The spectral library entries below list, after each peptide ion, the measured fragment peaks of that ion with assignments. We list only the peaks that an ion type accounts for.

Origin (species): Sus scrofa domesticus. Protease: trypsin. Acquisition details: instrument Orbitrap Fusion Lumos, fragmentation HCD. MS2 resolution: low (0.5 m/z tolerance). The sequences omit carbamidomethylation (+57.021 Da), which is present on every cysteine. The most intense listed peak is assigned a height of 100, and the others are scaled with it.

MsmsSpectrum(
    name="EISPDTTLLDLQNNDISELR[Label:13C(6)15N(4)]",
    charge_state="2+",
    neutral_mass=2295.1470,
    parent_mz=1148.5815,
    peak_list=[(185.2,18,"y1"),(215.2,18,"a2"),(298.2,21,"y2"),(312.1,12,"b3-H2O"),(427.2,12,"y3 or b4"),(514.2,49,"y4"),(615.3,14,"a6"),(627.3,22,"y5"),(726.3,19,"b7-H2O"),(742.2,20,"y6"),(744.2,25,"b7"),(839.3,19,"b8-H2O or y7-NH3"),(856.5,15,"y7"),(857.4,40,"b8"),(858.4,24,"b8 isotope"),(970.4,67,"y8 or b9"),(984.2,84,"y17²⁺"),(1028.0,33,"y18²⁺"),(1085.4,18,"b10"),(1098.4,64,"y9"),(1099.4,27,"y9 isotope"),(1211.5,43,"y10"),(1212.4,40,"y10 isotope"),(1309.6,11,"b12-NH3 or y11-NH3"),(1326.5,100,"y11"),(1327.6,97,"y11 isotope"),(1439.5,65,"y12"),(1440.6,73,"b13"),(1441.6,37,"b13 isotope"),(1552.7,26,"y13"),(1653.7,27,"y14"),(1654.7,23,"y14 isotope")]
)
How sure: 99%